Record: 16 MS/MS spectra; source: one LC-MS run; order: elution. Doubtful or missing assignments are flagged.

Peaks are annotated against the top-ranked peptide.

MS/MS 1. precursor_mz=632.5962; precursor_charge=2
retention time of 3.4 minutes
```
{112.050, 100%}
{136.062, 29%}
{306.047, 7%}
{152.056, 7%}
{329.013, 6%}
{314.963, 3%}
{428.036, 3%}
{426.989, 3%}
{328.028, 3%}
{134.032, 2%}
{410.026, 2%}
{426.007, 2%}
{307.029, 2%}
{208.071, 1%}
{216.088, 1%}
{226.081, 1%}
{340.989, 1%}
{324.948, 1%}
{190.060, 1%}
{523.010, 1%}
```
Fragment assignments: no ion series assigned
Assignment: no reliable match

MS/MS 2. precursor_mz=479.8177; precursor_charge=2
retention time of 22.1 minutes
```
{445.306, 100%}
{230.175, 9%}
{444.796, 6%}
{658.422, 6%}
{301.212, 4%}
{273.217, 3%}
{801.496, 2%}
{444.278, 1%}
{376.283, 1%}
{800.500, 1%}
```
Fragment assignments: no ion series assigned
Assignment: no confident match

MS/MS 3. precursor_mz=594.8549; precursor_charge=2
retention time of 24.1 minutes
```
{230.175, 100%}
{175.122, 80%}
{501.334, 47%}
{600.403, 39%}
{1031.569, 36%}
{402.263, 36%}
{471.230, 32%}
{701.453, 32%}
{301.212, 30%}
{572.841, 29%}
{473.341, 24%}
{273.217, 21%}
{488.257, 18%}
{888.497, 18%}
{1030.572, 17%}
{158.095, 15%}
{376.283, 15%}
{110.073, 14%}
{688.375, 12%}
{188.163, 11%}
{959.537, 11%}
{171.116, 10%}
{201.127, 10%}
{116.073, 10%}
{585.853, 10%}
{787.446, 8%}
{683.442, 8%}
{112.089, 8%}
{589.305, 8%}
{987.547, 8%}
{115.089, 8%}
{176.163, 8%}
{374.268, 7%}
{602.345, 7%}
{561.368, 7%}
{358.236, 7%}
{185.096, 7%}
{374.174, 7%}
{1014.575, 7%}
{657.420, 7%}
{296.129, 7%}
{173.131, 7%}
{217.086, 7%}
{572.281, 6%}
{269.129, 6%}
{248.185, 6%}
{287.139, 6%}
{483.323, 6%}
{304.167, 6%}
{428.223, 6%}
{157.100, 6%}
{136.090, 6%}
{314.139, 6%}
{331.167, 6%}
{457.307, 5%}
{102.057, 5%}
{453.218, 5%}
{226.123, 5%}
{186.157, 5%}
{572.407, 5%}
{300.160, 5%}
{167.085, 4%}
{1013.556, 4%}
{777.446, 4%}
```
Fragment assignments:
175.122	y1+ +R
304.167	y2+ +E
488.257	y4+ +PS
589.305	y5+ +T
688.375	y6+ +V
787.446	y7+ +V
888.497	y8+ +T
301.212	b1+ +(+229.16)-A
402.263	b2+ +T
501.334	b3+ +V
600.403	b4+ +V
701.453	b5+ +T
158.095	y1-NH3+
287.139	y2-NH3+
374.174	y3-NH3+
471.230	y4-NH3+
572.281	y5-NH3+
483.323	b3-H2O+
683.442	b5-H2O+
273.217	a1+
374.268	a2+
473.341	a3+
572.407	a4+
585.853	precursor-H2O++
296.129	internal-PSE-H2O
314.139	internal-PSE
102.057	immonium E
112.089	immonium R-NH3
230.175	intact tag
Assignment: (+229.16)-ATVVTPSER (fairly confident, 90%)

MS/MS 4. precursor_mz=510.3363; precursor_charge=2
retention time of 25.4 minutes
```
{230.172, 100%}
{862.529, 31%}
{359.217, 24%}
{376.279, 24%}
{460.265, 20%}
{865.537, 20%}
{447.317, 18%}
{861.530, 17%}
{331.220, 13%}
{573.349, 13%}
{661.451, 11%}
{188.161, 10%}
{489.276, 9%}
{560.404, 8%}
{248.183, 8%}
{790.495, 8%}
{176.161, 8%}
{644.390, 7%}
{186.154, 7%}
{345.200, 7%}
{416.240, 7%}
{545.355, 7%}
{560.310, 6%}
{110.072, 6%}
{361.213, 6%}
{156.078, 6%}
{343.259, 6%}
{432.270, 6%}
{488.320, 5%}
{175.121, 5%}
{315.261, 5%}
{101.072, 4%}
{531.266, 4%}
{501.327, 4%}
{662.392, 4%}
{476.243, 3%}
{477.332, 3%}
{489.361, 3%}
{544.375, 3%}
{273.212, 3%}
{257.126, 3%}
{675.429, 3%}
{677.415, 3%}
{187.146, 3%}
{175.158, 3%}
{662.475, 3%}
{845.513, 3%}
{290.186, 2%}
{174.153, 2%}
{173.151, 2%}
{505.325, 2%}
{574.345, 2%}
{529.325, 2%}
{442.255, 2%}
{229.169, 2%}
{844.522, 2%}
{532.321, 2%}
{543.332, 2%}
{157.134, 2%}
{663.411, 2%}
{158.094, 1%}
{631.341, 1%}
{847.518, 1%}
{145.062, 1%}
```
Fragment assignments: no ion series assigned
Assignment: unidentified

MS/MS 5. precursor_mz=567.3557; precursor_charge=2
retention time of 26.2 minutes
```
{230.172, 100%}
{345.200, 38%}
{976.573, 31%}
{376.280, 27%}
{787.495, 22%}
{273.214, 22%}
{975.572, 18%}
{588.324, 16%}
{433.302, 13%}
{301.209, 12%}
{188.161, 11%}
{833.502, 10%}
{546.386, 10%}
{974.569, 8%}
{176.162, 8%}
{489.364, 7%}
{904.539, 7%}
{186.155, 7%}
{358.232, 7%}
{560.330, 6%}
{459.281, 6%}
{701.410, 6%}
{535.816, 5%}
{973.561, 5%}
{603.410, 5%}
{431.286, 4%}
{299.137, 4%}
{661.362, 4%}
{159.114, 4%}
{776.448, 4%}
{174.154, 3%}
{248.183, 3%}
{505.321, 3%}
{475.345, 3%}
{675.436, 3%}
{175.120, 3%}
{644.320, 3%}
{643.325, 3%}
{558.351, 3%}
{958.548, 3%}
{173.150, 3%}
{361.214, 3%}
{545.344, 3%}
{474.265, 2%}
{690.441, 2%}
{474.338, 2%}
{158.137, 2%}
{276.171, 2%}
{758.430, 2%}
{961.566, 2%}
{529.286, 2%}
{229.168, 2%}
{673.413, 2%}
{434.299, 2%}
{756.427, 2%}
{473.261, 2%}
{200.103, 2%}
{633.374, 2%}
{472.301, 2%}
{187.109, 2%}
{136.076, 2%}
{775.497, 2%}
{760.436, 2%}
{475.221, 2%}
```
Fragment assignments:
376.280	y1+ +K(+229.16)
433.302	y2+ +G
546.386	y3+ +L
675.436	y4+ +E
833.502	y6+ +GT
301.209	b1+ +(+229.16)-A
358.232	b2+ +G
459.281	b3+ +T
588.324	b4+ +E
701.410	b5+ +L
758.430	b6+ +G
273.214	a1+
431.286	a3+
560.330	a4+
673.413	a5+
558.351	precursor-H2O++
230.172	intact tag
Assignment: (+229.16)-AGTELGK(+229.16) (fairly confident, 85%)

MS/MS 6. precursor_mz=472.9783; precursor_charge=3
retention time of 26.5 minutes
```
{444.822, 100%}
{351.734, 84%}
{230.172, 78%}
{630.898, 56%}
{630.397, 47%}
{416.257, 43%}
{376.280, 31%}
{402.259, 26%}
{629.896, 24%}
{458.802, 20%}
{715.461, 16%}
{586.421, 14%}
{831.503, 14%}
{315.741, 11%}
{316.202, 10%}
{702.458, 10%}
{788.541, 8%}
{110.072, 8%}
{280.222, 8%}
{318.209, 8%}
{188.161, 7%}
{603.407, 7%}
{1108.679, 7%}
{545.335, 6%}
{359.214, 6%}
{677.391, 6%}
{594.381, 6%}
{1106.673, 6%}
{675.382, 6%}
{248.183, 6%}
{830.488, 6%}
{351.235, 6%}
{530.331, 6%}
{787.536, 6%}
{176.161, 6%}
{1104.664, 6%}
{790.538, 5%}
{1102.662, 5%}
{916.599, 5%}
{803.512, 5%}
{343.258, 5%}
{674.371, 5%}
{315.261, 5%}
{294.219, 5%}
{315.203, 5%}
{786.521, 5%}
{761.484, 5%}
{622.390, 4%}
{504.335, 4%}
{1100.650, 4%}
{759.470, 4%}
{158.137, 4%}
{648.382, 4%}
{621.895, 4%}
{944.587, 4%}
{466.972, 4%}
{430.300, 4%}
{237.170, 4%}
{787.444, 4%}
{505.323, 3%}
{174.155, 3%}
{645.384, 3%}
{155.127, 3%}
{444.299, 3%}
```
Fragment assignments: no ion series assigned
Assignment: no peptide assigned

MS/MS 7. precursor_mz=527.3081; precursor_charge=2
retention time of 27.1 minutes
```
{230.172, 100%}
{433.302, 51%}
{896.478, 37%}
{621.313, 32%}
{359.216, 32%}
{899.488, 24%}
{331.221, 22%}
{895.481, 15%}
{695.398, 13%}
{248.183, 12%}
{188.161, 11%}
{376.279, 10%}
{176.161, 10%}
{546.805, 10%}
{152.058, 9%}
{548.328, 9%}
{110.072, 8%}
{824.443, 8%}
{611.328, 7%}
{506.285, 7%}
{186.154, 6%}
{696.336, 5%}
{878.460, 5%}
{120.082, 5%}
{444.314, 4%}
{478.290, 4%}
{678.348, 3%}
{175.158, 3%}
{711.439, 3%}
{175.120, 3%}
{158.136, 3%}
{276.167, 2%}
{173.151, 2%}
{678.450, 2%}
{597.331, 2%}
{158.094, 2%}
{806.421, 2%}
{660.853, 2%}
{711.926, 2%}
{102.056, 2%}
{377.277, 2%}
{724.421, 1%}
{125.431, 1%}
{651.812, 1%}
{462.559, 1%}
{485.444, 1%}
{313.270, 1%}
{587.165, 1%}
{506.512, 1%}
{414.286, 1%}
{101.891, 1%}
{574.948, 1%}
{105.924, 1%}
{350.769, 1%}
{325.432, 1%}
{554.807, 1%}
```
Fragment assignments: no ion series assigned
Assignment: no reliable match

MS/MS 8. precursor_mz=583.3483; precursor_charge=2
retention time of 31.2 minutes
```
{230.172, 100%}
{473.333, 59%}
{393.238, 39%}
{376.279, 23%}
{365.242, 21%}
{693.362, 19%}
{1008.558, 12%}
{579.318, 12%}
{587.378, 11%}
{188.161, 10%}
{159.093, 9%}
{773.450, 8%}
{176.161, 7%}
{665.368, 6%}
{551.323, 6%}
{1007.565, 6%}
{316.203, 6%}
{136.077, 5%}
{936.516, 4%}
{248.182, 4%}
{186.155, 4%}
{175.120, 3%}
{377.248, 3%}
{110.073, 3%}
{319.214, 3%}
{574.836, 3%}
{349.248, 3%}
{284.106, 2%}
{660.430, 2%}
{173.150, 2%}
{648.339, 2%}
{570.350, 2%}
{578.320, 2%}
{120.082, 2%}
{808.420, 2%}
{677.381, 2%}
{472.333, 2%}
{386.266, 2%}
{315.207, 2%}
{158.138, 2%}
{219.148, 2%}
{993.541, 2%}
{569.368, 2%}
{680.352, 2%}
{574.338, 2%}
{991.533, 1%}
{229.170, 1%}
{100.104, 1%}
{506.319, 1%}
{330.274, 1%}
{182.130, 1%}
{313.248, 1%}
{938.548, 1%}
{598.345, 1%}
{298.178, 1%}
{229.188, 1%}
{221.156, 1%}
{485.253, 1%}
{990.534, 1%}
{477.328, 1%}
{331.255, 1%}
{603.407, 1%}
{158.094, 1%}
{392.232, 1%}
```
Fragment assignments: no ion series assigned
Assignment: unassigned

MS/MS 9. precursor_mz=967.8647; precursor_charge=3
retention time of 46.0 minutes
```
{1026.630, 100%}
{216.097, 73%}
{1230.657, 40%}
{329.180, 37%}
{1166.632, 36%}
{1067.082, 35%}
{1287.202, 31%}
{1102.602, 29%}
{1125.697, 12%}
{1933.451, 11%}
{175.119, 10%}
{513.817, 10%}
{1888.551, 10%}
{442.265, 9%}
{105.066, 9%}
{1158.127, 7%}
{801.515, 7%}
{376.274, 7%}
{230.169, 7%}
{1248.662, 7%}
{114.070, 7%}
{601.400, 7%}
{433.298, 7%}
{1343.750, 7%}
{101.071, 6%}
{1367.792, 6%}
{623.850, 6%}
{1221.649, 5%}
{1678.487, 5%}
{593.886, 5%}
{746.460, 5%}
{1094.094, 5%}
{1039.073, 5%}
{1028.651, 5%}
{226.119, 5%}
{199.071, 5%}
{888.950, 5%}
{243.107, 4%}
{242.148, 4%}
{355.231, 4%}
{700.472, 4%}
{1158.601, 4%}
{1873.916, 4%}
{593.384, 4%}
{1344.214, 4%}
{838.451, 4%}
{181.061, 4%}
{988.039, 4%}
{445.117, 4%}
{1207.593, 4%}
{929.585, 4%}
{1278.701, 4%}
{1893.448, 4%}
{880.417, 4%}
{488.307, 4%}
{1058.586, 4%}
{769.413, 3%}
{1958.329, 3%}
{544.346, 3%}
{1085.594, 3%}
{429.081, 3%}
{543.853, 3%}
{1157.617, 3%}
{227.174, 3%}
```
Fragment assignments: no ion series assigned
Assignment: no peptide assigned

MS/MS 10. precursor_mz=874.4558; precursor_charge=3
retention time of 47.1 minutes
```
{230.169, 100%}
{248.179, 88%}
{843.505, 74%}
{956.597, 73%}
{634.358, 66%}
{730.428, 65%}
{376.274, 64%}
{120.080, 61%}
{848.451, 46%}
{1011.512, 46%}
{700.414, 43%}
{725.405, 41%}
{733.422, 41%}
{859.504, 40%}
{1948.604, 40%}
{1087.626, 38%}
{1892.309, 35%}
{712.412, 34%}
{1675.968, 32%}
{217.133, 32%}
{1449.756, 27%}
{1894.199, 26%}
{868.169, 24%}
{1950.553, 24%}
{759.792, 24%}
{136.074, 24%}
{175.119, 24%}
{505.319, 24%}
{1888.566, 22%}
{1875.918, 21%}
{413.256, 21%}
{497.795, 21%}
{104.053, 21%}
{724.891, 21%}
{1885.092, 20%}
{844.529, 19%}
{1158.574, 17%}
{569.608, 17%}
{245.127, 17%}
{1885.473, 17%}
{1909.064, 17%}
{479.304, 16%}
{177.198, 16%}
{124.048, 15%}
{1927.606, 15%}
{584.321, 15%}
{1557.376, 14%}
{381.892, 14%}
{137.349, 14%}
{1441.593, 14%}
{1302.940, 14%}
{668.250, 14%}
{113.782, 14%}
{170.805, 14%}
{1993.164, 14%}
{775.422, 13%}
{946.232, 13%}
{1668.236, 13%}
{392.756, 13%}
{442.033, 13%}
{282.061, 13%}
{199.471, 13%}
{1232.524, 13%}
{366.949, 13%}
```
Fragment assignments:
376.274	y1+ +K(+229.16)
505.319	y2+ +E
634.358	y3+ +E
733.422	y4+ +V
848.451	y5+ +D
1011.512	y6+ +Y
1158.574	y7+ +F
730.428	b5+
843.505	b6+ +L
956.597	b7+ +L
1087.626	b8+ +M
712.412	b5-H2O+
104.053	immonium M
120.080	immonium F
136.074	immonium Y
230.169	intact tag
Assignment: (+229.16)-ALSQTLLMFDNFYDVEEK(+229.16) (fairly confident, 90%)

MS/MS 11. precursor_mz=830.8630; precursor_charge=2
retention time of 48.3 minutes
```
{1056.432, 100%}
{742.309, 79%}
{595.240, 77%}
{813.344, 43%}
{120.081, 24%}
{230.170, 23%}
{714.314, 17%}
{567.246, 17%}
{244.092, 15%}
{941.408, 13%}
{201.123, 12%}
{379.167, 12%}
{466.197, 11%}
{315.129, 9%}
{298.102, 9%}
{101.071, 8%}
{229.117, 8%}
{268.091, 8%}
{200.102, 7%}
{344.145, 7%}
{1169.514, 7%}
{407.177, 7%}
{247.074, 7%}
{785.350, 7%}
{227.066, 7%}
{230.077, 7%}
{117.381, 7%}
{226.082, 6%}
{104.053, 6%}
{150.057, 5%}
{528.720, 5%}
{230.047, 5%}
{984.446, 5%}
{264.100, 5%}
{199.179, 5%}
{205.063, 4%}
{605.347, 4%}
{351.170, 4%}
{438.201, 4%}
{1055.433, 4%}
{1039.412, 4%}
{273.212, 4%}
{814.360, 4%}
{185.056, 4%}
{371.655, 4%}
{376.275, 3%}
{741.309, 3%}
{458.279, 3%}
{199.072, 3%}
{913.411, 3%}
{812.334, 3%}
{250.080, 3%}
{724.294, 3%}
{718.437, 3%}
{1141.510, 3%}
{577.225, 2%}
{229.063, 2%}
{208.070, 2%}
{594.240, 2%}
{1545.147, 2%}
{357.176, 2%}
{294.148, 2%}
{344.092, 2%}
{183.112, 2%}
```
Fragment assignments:
150.057	y1+ +M
264.100	y2+ +N
379.167	b1+ +[+229.1629]-C[+45.9877]
466.197	b2+ +S
595.240	b3+ +E
742.309	b4+ +F
813.344	b5+ +A
941.408	b6+ +Q
1056.432	b7+ +D
1169.514	b8+ +I
247.074	y2-NH3+
577.225	b3-H2O+
724.294	b4-H2O+
1039.412	b7-NH3+
351.170	a1+
438.201	a2+
567.246	a3+
714.314	a4+
785.350	a5+
913.411	a6+
200.102	internal-AQ
201.123	internal-DI-CO
229.117	internal-DI
230.077	internal-DN
244.092	internal-QD
315.129	internal-AQD
357.176	internal-QDI
101.071	immonium Q
104.053	immonium M
120.081	immonium F
230.170	intact tag
Assignment: [+229.1629]-C[+45.9877]SEFAQDIIDNM (fairly confident, 90%)

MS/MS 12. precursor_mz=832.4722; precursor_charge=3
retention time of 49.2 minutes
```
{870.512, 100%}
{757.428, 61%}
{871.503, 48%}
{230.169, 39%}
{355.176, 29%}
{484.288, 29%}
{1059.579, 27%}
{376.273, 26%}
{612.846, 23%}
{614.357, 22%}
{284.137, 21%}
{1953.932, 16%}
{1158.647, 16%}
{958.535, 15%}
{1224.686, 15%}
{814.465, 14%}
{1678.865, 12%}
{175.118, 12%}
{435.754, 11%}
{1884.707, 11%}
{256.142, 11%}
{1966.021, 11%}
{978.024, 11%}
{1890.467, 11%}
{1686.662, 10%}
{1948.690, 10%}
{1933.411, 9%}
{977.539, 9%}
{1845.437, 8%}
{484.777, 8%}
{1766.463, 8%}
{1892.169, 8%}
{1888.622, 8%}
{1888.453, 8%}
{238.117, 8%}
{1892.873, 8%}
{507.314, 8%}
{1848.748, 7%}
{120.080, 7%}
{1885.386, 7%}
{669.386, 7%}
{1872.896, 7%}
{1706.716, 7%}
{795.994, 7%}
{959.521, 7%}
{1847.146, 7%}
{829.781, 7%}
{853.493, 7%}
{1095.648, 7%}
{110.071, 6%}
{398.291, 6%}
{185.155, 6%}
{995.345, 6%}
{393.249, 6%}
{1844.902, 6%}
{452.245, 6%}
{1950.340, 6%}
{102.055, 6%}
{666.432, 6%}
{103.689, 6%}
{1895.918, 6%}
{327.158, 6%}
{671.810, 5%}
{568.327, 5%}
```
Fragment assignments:
175.118	y1+ +R
614.357	y6+
814.465	y8+ +TV
871.503	y9+ +G
958.535	y10+ +S
1059.579	y11+ +T
1158.647	y12+ +V
757.428	b5+
870.512	b6+ +I
1224.686	b9+ +PWA
853.493	y9-H2O+
355.176	internal-PWA
230.169	intact tag
Assignment: (+229.16)-LDALDIPWAIVTSGTVPIASAR (fairly confident, 90%)

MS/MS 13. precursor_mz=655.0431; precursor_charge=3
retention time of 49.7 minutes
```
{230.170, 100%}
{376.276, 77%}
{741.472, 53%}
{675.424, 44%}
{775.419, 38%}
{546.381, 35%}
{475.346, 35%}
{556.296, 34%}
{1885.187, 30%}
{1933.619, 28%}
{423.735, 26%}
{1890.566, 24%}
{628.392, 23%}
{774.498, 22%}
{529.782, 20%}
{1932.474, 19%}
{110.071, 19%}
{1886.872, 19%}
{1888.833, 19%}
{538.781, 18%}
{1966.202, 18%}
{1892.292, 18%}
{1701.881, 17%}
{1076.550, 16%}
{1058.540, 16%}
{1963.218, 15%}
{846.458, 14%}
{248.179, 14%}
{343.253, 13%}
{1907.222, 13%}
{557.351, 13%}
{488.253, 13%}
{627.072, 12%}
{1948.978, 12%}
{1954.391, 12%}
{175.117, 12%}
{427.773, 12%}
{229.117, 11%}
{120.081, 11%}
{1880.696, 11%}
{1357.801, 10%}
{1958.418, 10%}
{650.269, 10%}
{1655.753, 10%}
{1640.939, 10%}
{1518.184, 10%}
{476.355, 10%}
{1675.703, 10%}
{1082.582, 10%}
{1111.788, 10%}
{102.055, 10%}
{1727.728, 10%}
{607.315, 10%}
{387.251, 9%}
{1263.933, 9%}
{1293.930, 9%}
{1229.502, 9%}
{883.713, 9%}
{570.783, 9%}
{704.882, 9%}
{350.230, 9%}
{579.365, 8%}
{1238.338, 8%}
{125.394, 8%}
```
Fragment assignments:
376.276	y1+ +K(+229.16)
475.346	y2+ +V
546.381	y3+ +A
675.424	y4+ +E
774.498	y5+ +V
775.419	b5+
846.458	b6+ +A
1076.550	b8+ +ET
1058.540	b8-H2O+
102.055	immonium E
230.170	intact tag
Assignment: (+229.16)-DVMSLAETLVEAVK(+229.16) (fairly confident, 90%)

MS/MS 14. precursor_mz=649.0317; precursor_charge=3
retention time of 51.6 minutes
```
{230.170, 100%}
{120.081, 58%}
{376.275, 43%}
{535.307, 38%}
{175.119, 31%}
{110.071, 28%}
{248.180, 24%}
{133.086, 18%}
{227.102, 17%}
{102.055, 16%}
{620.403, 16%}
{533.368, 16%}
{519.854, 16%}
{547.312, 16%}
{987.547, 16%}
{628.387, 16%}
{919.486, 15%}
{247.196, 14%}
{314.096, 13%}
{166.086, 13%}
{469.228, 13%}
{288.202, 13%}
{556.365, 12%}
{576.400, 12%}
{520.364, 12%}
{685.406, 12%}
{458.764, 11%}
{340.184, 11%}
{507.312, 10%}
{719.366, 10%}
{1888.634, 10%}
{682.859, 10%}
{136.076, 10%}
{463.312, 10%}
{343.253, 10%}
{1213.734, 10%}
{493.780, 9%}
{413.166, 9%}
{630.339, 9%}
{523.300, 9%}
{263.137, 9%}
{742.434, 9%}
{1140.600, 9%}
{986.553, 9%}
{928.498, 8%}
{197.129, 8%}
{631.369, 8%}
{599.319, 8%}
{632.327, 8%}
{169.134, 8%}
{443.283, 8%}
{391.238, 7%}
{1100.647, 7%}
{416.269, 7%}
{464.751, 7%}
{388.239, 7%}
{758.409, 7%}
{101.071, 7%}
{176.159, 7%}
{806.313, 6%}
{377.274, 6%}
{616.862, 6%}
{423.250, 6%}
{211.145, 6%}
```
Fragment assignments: no ion series assigned
Assignment: unassigned

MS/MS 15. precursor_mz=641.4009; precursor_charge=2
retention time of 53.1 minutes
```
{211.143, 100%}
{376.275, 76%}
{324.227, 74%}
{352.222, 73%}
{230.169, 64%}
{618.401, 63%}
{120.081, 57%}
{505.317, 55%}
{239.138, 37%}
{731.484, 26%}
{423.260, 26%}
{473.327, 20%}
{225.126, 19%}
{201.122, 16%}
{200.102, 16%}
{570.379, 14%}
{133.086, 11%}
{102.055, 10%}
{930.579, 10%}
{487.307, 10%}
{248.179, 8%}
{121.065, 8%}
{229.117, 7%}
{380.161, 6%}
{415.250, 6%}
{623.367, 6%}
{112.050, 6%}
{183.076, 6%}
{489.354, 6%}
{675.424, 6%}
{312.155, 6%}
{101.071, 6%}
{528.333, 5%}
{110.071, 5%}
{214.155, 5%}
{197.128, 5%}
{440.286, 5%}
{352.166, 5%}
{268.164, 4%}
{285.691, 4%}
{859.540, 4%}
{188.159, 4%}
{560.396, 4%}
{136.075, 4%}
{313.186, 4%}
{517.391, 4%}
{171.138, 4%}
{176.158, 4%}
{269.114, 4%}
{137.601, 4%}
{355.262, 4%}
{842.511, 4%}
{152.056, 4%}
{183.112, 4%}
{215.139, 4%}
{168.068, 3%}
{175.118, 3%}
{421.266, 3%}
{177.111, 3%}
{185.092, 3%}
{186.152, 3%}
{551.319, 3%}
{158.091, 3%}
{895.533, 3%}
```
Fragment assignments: no ion series assigned
Assignment: unassigned

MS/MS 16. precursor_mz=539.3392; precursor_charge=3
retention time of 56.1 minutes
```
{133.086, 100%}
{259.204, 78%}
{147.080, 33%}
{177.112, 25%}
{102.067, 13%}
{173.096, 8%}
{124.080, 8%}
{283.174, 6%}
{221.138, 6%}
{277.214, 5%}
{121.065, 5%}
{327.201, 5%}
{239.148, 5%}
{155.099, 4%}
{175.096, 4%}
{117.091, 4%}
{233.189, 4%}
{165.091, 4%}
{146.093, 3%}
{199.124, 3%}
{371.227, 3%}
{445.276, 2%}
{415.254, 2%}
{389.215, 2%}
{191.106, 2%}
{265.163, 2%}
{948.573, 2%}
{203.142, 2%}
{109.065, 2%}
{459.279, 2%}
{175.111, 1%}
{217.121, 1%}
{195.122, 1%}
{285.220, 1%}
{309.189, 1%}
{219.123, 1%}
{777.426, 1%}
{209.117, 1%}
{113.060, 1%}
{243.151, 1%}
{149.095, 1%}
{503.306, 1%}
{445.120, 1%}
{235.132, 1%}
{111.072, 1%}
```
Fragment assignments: no ion series assigned
Assignment: no peptide assigned

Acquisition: A single TMT-labelled proteomics run of an Erwinia sample, apparently testing acquisition settings (Top10 HCD, isolation width 2, stepped collision energy 45, 60 min gradient). Enzyme used for proteolysis: trypsin. The data were collected using HCD fragmentation.